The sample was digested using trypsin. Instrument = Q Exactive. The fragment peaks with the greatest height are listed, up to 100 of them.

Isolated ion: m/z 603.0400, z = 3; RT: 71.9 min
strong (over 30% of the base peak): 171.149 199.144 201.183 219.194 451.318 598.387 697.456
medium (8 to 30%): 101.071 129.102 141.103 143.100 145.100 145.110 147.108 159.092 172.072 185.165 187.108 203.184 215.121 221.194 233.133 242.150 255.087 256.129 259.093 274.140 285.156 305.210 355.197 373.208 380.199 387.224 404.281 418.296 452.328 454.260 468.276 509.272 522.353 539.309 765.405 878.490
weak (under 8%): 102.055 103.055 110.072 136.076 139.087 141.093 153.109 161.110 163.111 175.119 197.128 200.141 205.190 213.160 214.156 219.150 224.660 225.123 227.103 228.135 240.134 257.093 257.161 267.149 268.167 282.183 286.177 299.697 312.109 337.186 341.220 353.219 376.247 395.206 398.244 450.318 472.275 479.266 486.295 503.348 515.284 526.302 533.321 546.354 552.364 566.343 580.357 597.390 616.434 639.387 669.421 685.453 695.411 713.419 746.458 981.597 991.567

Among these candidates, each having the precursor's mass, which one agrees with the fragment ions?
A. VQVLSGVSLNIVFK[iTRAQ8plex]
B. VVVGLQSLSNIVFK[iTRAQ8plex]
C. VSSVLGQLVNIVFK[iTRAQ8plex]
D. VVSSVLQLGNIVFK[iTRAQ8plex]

Answer: D
The number of matched b and y ions is 5 for A, 5 for B, 8 for C and 10 for D.

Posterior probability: 99%
Ion assignments: 101.071: immonium Q; 171.149: a2; 199.144: b2; 256.129: internal VSS-H2O; 268.167: b3-H2O; 274.140: internal VSS; 285.156: internal LGN; 286.177: b3; 299.697: y2^2+; 305.210: cleaved tag; 341.220: internal VLQ; 355.197: b4-H2O; 373.208: b4; 387.224: internal SSVL; 451.318: y1; 472.275: b5; 598.387: y2; 695.411: b7-H2O; 697.456: y3; 713.419: b7; 981.597: y6